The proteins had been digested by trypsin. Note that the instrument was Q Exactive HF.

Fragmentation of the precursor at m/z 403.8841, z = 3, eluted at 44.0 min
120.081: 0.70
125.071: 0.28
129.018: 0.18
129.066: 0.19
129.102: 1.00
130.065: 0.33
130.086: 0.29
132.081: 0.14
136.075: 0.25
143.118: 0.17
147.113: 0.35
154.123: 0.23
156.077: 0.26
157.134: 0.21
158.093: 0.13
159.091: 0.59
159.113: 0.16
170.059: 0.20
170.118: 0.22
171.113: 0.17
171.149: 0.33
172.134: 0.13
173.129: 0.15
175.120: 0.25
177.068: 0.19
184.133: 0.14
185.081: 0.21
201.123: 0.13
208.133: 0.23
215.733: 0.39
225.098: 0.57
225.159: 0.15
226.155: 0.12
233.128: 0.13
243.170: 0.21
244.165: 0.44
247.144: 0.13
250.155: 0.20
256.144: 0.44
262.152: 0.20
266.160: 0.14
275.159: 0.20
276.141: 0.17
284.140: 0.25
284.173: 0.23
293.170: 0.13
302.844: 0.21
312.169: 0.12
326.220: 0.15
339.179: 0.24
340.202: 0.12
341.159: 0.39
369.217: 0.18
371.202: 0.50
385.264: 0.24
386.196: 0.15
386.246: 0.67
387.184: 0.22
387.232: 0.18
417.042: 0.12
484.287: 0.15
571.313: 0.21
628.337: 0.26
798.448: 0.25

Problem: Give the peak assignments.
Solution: 129.066 (b2), 129.102 (y1-H2O), 130.086 (y1-NH3), 147.113 (y1), 159.091 (imm W), 266.160 (y2-H2O), 284.173 (y2), 371.202 (y3), 484.287 (y4), 571.313 (y5), 628.337 (y6), 798.448 (y8)

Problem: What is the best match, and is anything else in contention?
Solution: GAPWGLGSISHK
Reliability: 0.99
Alternative assignments: none

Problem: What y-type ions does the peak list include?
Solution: y1, y2, y3, y4, y5, y6 and y8.

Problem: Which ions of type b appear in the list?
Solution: b2.

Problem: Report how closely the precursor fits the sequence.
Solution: Using the theoretical m/z of 403.8840, one obtains an error of +0.2 ppm.

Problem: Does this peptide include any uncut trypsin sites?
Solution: None were missed.